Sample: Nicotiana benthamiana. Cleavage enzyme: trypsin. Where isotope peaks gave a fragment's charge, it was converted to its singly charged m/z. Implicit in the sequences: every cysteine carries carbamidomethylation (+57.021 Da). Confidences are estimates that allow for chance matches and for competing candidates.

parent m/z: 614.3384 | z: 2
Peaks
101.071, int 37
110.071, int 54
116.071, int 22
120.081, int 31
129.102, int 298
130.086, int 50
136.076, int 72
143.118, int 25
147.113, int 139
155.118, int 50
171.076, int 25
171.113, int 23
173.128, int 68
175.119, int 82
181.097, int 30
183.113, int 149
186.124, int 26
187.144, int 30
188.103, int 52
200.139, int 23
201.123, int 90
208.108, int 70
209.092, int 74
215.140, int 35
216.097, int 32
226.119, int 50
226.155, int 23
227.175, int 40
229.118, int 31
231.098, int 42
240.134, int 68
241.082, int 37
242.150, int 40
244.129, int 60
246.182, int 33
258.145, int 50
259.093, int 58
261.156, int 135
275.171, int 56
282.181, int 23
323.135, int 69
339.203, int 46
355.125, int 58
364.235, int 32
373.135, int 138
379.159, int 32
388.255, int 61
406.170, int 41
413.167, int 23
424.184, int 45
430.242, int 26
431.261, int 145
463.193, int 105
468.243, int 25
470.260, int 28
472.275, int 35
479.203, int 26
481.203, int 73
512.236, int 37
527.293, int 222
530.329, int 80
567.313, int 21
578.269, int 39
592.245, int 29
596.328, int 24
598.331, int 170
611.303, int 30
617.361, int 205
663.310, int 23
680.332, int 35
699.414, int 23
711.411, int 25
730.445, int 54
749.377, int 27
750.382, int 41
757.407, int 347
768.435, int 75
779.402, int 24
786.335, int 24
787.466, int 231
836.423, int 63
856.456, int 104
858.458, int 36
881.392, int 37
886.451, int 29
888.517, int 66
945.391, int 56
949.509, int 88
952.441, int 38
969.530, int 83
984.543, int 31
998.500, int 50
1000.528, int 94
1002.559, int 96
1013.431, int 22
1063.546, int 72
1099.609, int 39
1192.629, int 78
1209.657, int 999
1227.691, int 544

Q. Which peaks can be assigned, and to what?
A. 147.113 is y(1); 261.156 is y(2); 431.261 is y(4); 530.329 is y(5); 617.361 is y(6); 730.445 is y(7); 787.466 is y(8); 888.517 is y(9); 1002.559 is y(10); 1099.609 is y(11); 226.119 is b(2); 129.102 is y(1)-H2O; 130.086 is y(1)-NH3; 244.129 is y(2)-NH3; 984.543 is y(10)-H2O; 208.108 is b(2)-H2O; 209.092 is b(2)-NH3; 323.135 is b(3)-NH3; 424.184 is b(4)-NH3; 481.203 is b(5)-NH3; 680.332 is b(7)-H2O; 779.402 is b(8)-H2O; 836.423 is b(9)-H2O; 949.509 is b(10)-H2O; 1063.546 is b(11)-H2O; 101.071 is a(1); 240.134 is internal-GLS-H2O; 258.145 is internal-GLS

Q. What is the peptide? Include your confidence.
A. QPNTGLSVGLNK
Certainty: 0.99
Other candidates: none in contention

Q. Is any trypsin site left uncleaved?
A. No site was missed.

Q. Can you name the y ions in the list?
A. y1, y2, y4, y5, y6, y7, y8, y9, y10 and y11.